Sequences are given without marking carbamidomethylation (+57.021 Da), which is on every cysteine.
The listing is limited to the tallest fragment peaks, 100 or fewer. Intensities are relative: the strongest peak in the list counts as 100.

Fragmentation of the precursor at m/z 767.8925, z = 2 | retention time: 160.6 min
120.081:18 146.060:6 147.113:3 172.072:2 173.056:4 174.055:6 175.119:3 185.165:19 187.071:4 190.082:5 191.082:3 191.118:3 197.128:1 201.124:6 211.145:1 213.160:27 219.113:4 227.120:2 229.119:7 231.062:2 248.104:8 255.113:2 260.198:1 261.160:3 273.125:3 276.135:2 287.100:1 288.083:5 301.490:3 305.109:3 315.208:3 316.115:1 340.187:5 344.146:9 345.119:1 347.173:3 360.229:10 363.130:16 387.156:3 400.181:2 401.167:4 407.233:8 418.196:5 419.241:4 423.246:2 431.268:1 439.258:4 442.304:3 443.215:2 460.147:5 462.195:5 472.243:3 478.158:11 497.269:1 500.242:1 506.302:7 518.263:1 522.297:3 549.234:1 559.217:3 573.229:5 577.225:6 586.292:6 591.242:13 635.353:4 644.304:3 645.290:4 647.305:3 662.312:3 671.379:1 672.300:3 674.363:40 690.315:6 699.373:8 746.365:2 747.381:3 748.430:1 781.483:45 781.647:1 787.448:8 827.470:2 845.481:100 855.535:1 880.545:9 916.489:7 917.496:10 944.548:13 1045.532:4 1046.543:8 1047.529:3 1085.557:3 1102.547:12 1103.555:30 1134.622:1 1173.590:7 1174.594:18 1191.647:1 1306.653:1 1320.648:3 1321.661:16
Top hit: LDDGW[Trp->Kynurenin]VPLEVM[Oxidation]IK (fairly high, 90%)
Modifications: oxidation to kynurenine on W5 and oxidation on M11 | Matched intensity: 43% | Precursor neutral mass: 1533.770 Da
Explained peaks: 147.113 -> y1 +K; 260.198 -> y2 +I; 407.233 -> y3 +M[Oxidation]; 506.302 -> y4 +V; 748.430 -> y6 +LE; 845.481 -> y7 +P; 423.246 -> y7²⁺; 944.548 -> y8 +V; 1134.622 -> y9 +W[Trp->Kynurenin]; 1191.647 -> y10 +G; 229.119 -> b2 +LD; 344.146 -> b3 +D; 401.167 -> b4 +G; 591.242 -> b5 +W[Trp->Kynurenin]; 690.315 -> b6 +V; 442.304 -> y4-CH4SO; 781.483 -> y7-CH4SO; 827.470 -> y7-H2O; 573.229 -> b5-H2O; 672.300 -> b6-H2O; 201.124 -> a2; 662.312 -> a6; 288.083 -> internal-DDG; 340.187 -> internal-PLE; 347.173 -> internal-GW[Trp->Kynurenin]V; 363.130 -> internal-DGW[Trp->Kynurenin]; 439.258 -> internal-VPLE; 478.158 -> internal-DDGW[Trp->Kynurenin]; 586.292 -> internal-PLEVM[Oxidation]; 699.373 -> internal-PLEVM[Oxidation]I

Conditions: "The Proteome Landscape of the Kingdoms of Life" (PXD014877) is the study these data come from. Conditions of this sample: organism: Gallus gallus; fraction: high-pH fraction 7. Proteolysis: trypsin. These are HCD spectra acquired on Q Exactive.